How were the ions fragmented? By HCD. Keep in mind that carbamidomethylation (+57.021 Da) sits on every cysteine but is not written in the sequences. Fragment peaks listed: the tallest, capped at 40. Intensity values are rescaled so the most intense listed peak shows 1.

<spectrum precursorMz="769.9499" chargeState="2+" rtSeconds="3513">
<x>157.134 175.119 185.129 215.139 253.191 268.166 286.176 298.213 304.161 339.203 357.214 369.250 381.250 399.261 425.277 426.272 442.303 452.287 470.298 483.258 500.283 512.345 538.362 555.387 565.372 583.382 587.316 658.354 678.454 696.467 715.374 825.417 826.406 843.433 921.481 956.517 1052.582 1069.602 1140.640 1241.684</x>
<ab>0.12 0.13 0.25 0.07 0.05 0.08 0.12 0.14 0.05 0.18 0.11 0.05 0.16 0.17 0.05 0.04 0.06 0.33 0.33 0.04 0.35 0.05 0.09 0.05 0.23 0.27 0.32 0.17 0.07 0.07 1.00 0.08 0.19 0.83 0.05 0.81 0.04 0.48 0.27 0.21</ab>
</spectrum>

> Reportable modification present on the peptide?
No, none.

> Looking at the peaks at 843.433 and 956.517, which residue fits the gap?
The separation is 113.084, consistent with leucine or isoleucine (L/I) at residue mass 113.084.

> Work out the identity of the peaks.
175.119,y1
304.161,y2
500.283,y4
587.316,y5
658.354,y6
715.374,y7
843.433,y8
956.517,y9
1069.602,y10
1140.640,y11
1241.684,y12
185.129,b2
298.213,b3
399.261,b4
470.298,b5
583.382,b6
696.467,b7
483.258,y4-NH3
825.417,y8-H2O
826.406,y8-NH3
1052.582,y10-NH3
381.250,b4-H2O
452.287,b5-H2O
565.372,b6-H2O
678.454,b7-H2O
157.134,a2
442.303,a5
555.387,a6
215.139,int LT
268.166,int LTA-H2O
286.176,int LTA
426.272,int ALLQ

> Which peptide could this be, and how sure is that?
ALLTALLQGASPVER
Match confidence: very strong, 99%

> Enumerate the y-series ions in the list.
y1, y2, y4, y5, y6, y7, y8, y9, y10, y11 and y12.